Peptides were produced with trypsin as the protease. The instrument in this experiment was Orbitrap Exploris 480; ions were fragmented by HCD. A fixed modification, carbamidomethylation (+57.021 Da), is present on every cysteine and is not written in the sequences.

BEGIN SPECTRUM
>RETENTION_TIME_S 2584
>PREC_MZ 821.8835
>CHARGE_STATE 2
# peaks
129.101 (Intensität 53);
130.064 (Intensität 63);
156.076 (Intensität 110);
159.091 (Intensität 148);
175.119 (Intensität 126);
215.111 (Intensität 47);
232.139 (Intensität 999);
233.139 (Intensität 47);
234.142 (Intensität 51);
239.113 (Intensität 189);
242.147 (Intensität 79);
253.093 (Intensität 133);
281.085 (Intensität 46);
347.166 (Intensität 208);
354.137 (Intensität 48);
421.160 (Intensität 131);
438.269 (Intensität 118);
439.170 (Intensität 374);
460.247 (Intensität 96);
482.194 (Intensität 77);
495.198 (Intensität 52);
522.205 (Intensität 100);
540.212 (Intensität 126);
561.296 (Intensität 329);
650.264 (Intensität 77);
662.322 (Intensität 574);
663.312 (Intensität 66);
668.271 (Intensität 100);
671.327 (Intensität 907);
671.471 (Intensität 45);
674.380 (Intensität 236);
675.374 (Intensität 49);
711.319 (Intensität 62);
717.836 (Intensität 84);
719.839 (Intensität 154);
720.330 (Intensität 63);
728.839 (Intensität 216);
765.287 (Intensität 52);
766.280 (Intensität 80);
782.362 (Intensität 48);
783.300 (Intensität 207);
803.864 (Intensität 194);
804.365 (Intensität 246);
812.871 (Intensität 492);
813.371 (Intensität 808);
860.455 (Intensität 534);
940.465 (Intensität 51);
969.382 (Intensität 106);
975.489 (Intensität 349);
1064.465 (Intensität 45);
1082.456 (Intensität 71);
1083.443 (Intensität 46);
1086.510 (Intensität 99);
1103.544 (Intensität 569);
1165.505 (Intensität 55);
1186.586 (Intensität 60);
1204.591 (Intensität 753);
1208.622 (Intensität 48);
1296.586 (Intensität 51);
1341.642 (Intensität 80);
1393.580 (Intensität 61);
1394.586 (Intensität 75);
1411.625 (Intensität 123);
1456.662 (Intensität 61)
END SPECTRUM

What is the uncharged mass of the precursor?
The expression (m/z − 1.00728) × 2 evaluates to 1641.752 Da.

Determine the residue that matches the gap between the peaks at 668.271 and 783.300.
The spacing comes out at 115.029. That corresponds to aspartate (D), residue mass 115.027.

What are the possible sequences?
WDHTQDWLTIDGR
Match confidence: 99%

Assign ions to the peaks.
232.139 y2; 671.327 y11 2+; 813.371 precursor-NH3 2+; 1204.591 y10; 662.322 y11-H2O 2+; 1103.544 y9; 860.455 y7; 812.871 precursor-H2O 2+; 439.170 b3; 975.489 y8; 561.296 y5; 674.380 y6; 728.839 y12 2+; 347.166 y3; 783.300 b6; 239.113 int. HT; 719.839 y12-H2O 2+; 159.091 immonium W; 253.093 int. DH; 421.160 b3-H2O; 540.212 b4; 175.119 y1; 1411.625 b11; 969.382 b7; 522.205 b4-H2O; 668.271 b5; 1086.510 y9-NH3; 460.247 y4; 1341.642 y11; 766.280 b6-NH3; 650.264 b5-H2O; 482.194 int. DHTQ; 1394.586 b11-NH3; 1082.456 b8; 720.330 y12-NH3 2+; 1456.662 y12; 1186.586 y10-H2O; 1165.505 b9-H2O; 765.287 b6-H2O; 1296.586 b10; 354.137 int. DHT; 215.111 y2-NH3; 1064.465 b8-H2O

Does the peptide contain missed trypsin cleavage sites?
There are none.

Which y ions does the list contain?
y1, y2, y3, y4, y5, y6, y7, y8, y9, y10, y11 and y12.

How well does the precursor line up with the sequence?
Using the theoretical m/z of 821.8841, one obtains an error of -0.7 ppm.